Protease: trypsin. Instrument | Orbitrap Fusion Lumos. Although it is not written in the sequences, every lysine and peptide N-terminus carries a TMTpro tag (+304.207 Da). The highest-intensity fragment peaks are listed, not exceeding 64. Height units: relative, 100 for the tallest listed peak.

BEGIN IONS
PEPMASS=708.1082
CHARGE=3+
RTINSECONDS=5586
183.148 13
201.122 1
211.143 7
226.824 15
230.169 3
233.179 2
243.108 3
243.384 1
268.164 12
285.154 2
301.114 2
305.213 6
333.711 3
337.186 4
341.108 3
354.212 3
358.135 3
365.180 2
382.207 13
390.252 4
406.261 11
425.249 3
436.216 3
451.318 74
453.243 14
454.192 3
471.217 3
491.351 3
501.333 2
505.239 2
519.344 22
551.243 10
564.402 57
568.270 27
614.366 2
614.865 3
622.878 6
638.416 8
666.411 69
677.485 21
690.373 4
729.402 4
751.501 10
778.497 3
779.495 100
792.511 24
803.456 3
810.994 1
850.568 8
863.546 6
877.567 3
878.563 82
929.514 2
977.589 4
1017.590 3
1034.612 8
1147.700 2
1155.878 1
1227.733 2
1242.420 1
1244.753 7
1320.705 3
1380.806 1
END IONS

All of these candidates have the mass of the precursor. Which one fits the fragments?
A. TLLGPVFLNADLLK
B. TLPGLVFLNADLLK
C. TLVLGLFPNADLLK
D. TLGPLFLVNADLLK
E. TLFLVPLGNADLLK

E fits best.

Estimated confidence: 99%
Assignments:
183.148  internal PL-CO
211.143  internal PL
243.108  internal GNA
268.164  internal PLG
285.154  internal LGN
301.114  internal NAD
305.213  tag ion
358.135  internal GNAD
382.207  internal PLGN
406.261  b1
451.318  y1
453.243  internal PLGNA
491.351  a2
501.333  b2-H2O
519.344  b2
564.402  y2
568.270  internal PLGNAD
614.366  y9-NH3++
614.865  y9-NH3++ iso1
622.878  y9++
638.416  a3
666.411  b3
677.485  y3
751.501  a4
779.495  b4
792.511  y4
850.568  a5
863.546  y5
878.563  b5
977.589  y6
1017.590  y7-NH3
1034.612  y7
1147.700  y8
1244.753  y9